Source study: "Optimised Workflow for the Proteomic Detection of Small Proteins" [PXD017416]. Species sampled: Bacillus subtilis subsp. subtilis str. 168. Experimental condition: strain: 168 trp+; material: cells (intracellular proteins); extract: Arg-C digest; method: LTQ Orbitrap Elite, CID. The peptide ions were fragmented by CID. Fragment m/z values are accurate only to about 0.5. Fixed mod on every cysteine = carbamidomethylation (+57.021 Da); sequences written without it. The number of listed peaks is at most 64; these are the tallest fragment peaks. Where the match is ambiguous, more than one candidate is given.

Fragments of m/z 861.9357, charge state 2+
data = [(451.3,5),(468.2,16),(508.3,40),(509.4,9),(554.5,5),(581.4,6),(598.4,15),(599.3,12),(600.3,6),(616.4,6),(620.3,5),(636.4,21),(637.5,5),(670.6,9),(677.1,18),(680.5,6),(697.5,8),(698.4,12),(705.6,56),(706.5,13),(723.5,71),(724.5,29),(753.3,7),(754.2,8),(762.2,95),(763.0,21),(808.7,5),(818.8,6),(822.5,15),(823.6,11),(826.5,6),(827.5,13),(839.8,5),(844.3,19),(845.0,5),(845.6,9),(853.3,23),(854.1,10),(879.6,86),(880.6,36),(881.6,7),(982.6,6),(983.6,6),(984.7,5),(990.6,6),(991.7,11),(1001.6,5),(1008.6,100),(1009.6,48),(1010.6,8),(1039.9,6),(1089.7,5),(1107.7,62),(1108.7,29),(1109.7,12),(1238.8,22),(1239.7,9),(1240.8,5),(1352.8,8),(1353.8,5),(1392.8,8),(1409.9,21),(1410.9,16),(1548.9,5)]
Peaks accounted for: 451.3 [y_3 +FER] | 508.3 [y_4 +G] | 636.4 [y_5 +K] | 723.5 [y_6 +S] | 822.5 [y_7 +V] | 879.6 [y_8 +G] | 1008.6 [y_9 +E] | 1107.7 [y_10 +V] | 554.5 [y_10²⁺] | 1238.8 [y_11 +M] | 1352.8 [y_12 +N] | 677.1 [y_12²⁺] | 1409.9 [y_13 +G] | 705.6 [y_13²⁺] | 762.2 [y_14²⁺ +L] | 818.8 [y_15²⁺ +L] | 616.4 [b_6] | 1548.9 [b_15] | 990.6 [y_9-H2O] | 991.7 [y_9-NH3] | 1089.7 [y_10-H2O] | 1392.8 [y_13-NH3] | 468.2 [b_5-NH3] | 598.4 [b_6-H2O] | 697.5 [b_7-H2O] | 698.4 [b_7-NH3] | 826.5 [b_8-H2O] | 827.5 [b_8-NH3] | 982.6 [b_10-H2O] | 983.6 [b_10-NH3] | 853.3 [precursor-H2O²⁺] | 509.4 [y_4 13C] | 637.5 [y_5 13C] | 724.5 [y_6 13C] | 880.6 [y_8 13C] | 1009.6 [y_9 13C] | 1108.7 [y_10 13C] | 1239.7 [y_11 13C] | 1353.8 [y_12 13C] | 1410.9 [y_13 13C]
Suggested sequence: SLLGNMVEGVSKGFER, near certain
Molecular formula: C74H123N21O24S
Theoretical neutral mass: 1721.8771 Da
Bond coverage: 14 of 15
Source protein: Large ribosomal subunit protein uL6 (rplF, P46898)
Residues: 71-86
Protein's organism: Bacillus subtilis